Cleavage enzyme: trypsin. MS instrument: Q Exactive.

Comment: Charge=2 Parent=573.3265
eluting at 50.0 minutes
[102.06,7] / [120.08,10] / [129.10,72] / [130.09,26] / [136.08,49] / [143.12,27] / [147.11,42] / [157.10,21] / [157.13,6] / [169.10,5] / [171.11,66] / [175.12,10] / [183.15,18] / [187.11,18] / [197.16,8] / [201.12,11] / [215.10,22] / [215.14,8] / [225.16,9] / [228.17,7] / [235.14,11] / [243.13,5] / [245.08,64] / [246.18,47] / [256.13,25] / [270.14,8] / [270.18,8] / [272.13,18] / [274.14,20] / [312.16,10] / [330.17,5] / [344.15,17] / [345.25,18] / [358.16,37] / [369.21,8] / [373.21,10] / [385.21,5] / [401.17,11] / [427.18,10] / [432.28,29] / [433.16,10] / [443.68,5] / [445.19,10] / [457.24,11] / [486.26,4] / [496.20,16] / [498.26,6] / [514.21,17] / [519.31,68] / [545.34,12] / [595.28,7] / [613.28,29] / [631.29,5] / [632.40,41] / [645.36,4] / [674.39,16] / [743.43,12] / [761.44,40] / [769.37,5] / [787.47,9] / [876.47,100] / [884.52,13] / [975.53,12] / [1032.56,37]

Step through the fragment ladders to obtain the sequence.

Given a precursor m/z of 573.3265 and a charge of 2+, the neutral mass equals 1144.638 Da.

In the y series, reading runs from the C-terminus and begins at water plus a proton (19.018):
y1 147.11: +128.09 = K
y2 246.18: +99.07 = V
y3 345.25: +99.07 = V
y4 432.28: +87.03 = S
y5 519.31: +87.03 = S
y6 632.40: +113.09 = L/I
y7 761.44: +129.04 = E
y8 876.47: +115.03 = D
y9 975.53: +99.06 = V
y10 1032.56: +57.03 = G
Gap between the last y ion and the whole peptide (MH+): 113.09 = L/I

b ions: N-terminus first, starting mass one proton (1.007):
b2 171.11: +170.10 = a gap that may be A + V, or G + L/I (this step gives no order)
b3 270.18: +99.07 = V
b4 385.21: +115.03 = D

So the match is LGVDEISSVVK, and its mass works out to 1144.634 Da. Telling L from I takes more than these masses.

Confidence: 0.99
Peak assignments: immonium E = 102.06, y1-18 = 129.10, y1-17 = 130.09, a2 = 143.12, y1 = 147.11, int. GV = 157.10, int. SV-18 = 169.10, b2 = 171.11, int. SV = 187.11, int. IS = 201.12, int. VD = 215.10, int. EI-28 = 215.14, y2-18 = 228.17, int. EI = 243.13, int. DE = 245.08, y2 = 246.18, int. SSV-18 = 256.13, b3 = 270.18, int. GVD = 272.13, int. SSV = 274.14, int. EIS-18 = 312.16, int. EIS = 330.17, int. VDE = 344.15, y3 = 345.25, int. DEI = 358.16, int. SSVV = 373.21, b4 = 385.21, int. GVDE = 401.17, y4 = 432.28, int. DEIS = 445.19, y5 = 519.31, y6 = 632.40, y7-18 = 743.43, y7 = 761.44, y8 = 876.47, y9 = 975.53, y10 = 1032.56